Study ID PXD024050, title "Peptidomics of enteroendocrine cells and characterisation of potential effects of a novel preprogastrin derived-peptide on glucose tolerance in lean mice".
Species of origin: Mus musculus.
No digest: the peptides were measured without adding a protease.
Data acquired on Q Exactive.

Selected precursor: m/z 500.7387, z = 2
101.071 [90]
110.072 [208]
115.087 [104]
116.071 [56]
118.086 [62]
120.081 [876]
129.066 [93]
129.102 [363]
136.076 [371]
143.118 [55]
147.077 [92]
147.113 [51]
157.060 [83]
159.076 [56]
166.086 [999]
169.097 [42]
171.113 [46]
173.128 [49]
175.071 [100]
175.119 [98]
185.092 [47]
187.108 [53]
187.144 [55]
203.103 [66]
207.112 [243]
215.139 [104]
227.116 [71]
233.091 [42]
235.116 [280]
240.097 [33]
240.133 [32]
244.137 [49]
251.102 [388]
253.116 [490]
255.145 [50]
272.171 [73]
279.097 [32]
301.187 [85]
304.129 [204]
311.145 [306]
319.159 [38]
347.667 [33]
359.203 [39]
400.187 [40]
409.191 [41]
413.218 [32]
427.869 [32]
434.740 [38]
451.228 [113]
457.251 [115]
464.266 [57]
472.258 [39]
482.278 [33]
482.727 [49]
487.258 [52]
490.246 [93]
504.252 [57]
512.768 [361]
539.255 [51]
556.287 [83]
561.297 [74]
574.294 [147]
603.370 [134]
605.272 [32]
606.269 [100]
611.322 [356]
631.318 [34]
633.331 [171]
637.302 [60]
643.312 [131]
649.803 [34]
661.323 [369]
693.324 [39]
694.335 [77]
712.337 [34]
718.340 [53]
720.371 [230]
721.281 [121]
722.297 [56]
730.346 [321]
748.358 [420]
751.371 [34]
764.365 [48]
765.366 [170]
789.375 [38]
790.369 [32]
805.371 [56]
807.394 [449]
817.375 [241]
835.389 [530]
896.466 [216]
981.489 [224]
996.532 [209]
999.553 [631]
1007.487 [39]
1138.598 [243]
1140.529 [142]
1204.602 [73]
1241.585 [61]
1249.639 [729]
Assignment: SRVGSSSSSF
Assignment confidence: 0.99
Could also be: none
Chemical formula: C40H65N13O17
Calculated monoisotopic mass: 999.4621 Da
Precursor mass error: +0.7 ppm
Explained intensity: 36%
Source protein: Keratin, type II cytoskeletal 8 (Krt8, P11679)
Measured neutral mass: 999.463 Da
Annotation: 120.081 (imm(F)), 166.086 (y1), 227.116 (b2-NH3), 244.137 (b2), 253.116 (y2), 409.191 (b9-H2O++), 487.258 (b5), 556.287 (b6-H2O), 574.294 (b6), 633.331 (a7), 643.312 (b7-H2O), 661.323 (b7), 730.346 (b8-H2O), 748.358 (b8), 807.394 (a9), 817.375 (b9-H2O), 835.389 (b9)